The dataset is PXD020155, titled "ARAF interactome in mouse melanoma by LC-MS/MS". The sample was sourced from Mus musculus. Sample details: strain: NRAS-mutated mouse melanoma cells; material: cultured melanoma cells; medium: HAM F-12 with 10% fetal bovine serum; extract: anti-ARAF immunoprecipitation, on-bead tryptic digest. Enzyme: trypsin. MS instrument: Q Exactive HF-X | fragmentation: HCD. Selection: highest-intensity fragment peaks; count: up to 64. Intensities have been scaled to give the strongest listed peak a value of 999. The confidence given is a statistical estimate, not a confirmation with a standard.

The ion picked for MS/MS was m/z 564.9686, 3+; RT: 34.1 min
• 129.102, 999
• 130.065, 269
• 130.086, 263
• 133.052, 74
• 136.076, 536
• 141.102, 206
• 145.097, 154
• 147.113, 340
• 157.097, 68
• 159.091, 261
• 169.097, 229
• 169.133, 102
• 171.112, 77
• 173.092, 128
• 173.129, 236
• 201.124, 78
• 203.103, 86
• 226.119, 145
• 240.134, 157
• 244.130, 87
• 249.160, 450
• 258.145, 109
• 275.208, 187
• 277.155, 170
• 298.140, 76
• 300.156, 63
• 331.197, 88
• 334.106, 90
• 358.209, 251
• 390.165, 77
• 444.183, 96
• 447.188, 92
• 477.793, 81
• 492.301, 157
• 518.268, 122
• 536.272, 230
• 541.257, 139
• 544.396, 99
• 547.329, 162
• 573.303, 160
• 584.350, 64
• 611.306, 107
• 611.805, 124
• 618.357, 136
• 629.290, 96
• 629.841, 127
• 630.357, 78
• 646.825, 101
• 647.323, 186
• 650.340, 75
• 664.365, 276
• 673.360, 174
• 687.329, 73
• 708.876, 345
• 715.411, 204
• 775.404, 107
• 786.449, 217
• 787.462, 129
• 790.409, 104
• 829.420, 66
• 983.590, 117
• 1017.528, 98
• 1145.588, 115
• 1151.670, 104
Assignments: y1 +K at 147.113; y2 +K at 275.208; y4 +IR at 544.396; y8 at 1017.528; y10 +GA at 1145.588; y10²⁺ at 573.303; y11²⁺ +L at 629.841; y12²⁺ +S at 673.360; y13²⁺ +A at 708.876; b2 +LY at 277.155; b8 at 790.409; y1-H2O at 129.102; y1-NH3 at 130.086; y9-NH3²⁺ at 536.272; a2 at 249.160; internal SLG-H2O at 240.134; internal SLG at 258.145; immonium Y at 136.076
Putative IDs: {"LYASLGANDEDIRKK": "99%"}
Modified residues: none; Calculated mass: 1691.8842 Da; Matched intensity: 44%; Backbone bonds with an ion: 9 of 14; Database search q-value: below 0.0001; Source protein: Armadillo repeat-containing protein 8 (Armc8, Q9DBR3); Position in protein: 364-378